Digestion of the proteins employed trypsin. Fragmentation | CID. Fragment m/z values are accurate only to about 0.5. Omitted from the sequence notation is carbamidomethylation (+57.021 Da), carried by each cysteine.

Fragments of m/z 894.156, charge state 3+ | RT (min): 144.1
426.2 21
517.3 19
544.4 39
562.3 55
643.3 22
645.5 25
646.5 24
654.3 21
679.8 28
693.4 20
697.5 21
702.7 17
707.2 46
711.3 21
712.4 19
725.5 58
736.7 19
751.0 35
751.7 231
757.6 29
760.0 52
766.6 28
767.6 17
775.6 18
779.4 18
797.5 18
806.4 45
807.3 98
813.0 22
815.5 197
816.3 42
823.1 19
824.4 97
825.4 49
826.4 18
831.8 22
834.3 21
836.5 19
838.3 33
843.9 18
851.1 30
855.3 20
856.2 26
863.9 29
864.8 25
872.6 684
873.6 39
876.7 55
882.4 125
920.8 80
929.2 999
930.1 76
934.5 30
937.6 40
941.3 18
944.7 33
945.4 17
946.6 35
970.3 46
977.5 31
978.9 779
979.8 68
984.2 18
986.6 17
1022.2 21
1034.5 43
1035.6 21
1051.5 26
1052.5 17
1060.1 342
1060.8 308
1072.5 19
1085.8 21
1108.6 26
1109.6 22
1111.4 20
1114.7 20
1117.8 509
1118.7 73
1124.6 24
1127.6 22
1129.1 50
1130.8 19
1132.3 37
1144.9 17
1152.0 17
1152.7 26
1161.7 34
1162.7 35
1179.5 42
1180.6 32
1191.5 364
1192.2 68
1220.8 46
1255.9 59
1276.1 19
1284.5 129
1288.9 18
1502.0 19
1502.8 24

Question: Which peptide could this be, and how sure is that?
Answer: IGEFDYVLNQPLYQLIEQVK(+8)PR(+10) (0.99)

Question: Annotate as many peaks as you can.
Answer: 645.5 [y5], 751.7 [y12(2+)], 815.5 [y13(2+) +Q], 872.6 [y14(2+) +N], 929.2 [y15(2+) +L], 978.9 [y16(2+) +V], 1060.1 [y17(2+) +Y], 1117.8 [y18(2+) +D], 1191.5 [y19(2+) +F], 1255.9 [y20(2+) +E], 1284.5 [y21(2+) +G], 562.3 [b5], 725.5 [b6 +Y], 824.4 [b7 +V], 937.6 [b8 +L], 1179.5 [b10 +NQ], 1161.7 [b10-18], 1162.7 [b10-17], 825.4 [b7 M+1], 1180.6 [b10 M+1]

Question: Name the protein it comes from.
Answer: Lipid II:glycine glycyltransferase (fmhB, A0A0H3KEE5), residues 385 to 406.

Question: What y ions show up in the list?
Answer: y5, y12, y13, y14, y15, y16, y17, y18, y19, y20 and y21.

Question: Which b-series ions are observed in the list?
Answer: b5, b6, b7, b8 and b10.

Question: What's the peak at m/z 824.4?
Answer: mz=824.4; ion=b7; description=the first 7 residues (IGEFDYV), charge 1+